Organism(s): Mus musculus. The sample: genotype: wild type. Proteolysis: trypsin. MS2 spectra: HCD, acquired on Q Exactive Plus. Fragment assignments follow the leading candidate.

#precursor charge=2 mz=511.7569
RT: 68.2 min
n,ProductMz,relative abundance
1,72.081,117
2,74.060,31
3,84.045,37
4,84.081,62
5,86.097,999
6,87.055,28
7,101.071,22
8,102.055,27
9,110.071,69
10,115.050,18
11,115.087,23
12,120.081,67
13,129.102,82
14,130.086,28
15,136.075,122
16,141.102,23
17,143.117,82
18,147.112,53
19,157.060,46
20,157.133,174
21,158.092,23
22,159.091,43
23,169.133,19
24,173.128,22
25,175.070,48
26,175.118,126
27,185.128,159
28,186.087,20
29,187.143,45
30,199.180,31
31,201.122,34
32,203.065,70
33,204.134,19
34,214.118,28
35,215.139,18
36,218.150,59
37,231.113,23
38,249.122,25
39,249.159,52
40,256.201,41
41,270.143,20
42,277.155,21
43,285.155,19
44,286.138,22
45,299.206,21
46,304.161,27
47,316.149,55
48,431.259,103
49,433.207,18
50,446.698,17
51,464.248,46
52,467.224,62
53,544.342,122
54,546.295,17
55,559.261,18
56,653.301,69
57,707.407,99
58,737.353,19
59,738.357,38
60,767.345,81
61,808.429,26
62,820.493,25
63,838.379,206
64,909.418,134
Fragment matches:
- 175.118: y1 +R
- 304.161: y2 +E
- 467.224: y3 +Y
- 653.301: y4 +W
- 767.345: y5 +N
- 838.379: y6 +A
- 909.418: y7 +A
- 185.128: b2 +IA
- 158.092: y1-NH3
- 446.698: y7-NH3²⁺
- 157.133: a2
- 186.087: int(AN)
- 84.045: imm(E-H2O)
- 86.097: imm(L/I)
- 87.055: imm(N)
- 102.055: imm(E)
- 136.075: imm(Y)
- 159.091: imm(W)
Rank 1: IAANWYER (confidence 0.99)
Modifications: none; Elemental formula: C47H67N13O13; Monoisotopic mass: 1021.4981 Da; Precursor error: +1.1 ppm; Bond coverage: 7 of 7